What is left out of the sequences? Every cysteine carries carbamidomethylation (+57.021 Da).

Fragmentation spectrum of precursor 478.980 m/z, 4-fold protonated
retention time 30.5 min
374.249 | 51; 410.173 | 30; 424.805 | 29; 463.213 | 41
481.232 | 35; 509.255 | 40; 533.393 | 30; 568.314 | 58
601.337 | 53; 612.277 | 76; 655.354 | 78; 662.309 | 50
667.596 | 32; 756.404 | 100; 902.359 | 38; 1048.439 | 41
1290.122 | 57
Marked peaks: 568.314 = y6, 655.354 = y7 +S, 756.404 = y8 +T
Shortlist: {"DGIETHLMMETSGHGAVK": 0.60}
Observed mass: 1911.891 Da

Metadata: Taxon: Arabidopsis thaliana. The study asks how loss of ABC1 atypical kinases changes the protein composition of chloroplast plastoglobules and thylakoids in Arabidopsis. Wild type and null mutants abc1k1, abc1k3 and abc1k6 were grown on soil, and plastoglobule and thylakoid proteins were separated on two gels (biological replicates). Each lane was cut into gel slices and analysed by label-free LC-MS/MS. Sample conditions: strain: Col-0; time: 2.5 weeks growth; medium: soil, 16 hour photoperiod. Digestion: trypsin. MS instrument: Q Exactive.